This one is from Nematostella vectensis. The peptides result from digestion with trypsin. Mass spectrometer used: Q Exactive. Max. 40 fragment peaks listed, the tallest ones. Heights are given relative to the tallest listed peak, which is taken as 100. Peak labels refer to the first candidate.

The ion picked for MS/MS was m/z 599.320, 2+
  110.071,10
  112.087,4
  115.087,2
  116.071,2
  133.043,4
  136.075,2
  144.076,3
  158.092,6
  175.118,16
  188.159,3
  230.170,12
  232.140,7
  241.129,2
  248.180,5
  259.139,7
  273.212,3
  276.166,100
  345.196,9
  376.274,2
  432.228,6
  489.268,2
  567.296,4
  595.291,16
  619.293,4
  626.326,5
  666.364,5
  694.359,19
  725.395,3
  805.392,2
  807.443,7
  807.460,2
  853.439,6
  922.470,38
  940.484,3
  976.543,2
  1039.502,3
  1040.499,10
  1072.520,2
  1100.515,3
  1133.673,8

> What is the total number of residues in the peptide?
The peptide has 8 residues.

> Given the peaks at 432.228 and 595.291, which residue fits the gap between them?
A difference of 163.063 is observed; it matches tyrosine (Y), residue mass 163.063.

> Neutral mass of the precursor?
1196.625 Da [(m/z − 1.00728) × 2].

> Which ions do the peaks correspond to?
m/z 112.087: imm(R-NH3)
m/z 136.075: imm(Y)
m/z 158.092: y1-NH3+
m/z 175.118: y1+
m/z 230.170: whole tag
m/z 259.139: y2-NH3+
m/z 276.166: y2+
m/z 345.196: b1+
m/z 432.228: b2+
m/z 567.296: a3+
m/z 595.291: b3+
m/z 666.364: a4+
m/z 694.359: b4+
m/z 807.443: b5+
m/z 853.439: y7+
m/z 922.470: b6+

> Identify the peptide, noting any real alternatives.
(+229.16)-DSYVLDTR
ID confidence: almost certain, 99%

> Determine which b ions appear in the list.
b1, b2, b3, b4, b5 and b6.

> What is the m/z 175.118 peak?
m/z 175.118 is labelled y1+, which refers to the last residue (R), charge 1+.